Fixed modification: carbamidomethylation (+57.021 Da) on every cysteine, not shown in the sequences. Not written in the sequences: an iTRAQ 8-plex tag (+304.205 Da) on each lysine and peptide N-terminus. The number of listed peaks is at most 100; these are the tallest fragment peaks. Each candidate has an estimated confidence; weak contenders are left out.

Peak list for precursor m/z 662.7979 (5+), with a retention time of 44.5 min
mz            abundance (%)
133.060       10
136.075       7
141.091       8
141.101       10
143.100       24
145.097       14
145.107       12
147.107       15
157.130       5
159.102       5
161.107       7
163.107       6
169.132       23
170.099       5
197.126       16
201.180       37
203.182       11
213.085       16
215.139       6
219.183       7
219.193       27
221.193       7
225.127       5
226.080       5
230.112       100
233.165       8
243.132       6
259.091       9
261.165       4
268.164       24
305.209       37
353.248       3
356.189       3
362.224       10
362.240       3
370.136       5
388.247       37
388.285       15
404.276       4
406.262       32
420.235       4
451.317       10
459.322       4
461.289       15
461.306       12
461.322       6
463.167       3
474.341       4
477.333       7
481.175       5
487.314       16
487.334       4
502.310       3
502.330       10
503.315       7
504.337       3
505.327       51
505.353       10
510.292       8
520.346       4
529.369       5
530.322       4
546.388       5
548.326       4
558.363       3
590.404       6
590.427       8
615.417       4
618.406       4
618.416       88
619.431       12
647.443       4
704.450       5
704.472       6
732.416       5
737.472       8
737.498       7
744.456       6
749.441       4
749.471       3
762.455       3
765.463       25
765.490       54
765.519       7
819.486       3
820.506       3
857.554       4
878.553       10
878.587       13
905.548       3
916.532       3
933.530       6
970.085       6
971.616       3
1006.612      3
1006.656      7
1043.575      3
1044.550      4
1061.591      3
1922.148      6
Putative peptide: TVLFLQNDGTLKPVAIELSKPN
Estimated confidence: 0.90
PTMs: only the fixed ones
Elemental formula: C130[13C]21H253N36[15N]3O42
Theoretical neutral mass: 3308.9476 Da
Error: +1.7 ppm
Explained intensity: 43%
Cleavages seen: 10 of 21
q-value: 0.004
Neutral mass: 3308.953 Da
Termini: one end was not made by the enzyme
Order taken from the database: N7-K12, P13-L18, S19-K20
Assigned peaks:
y1 +N: 133.060
y2 +P: 230.112
y4 +SK: 749.441
b1 +T: 406.262
b2 +V: 505.327
b3 +L: 618.416
b4 +F: 765.490
b5 +L: 878.553
b6 +Q: 1006.612
b12++: 970.085
y2-NH3: 213.085
y4-NH3: 732.416
b2-H2O: 487.314
b12-NH3: 1922.148
a2: 477.333
a3: 590.427
internal-PVA: 268.164
internal-LQN: 356.189
internal-PVAIE: 510.292
whole tag: 305.209

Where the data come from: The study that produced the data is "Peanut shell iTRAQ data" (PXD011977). The material is from Arachis hypogaea. Sample conditions: run type: fraction series; material: shell; extract: high-pH reversed-phase peptide fraction; itraq channels: mixed treatment conditions. Digested with trypsin. MS/MS acquired on TripleTOF 5600.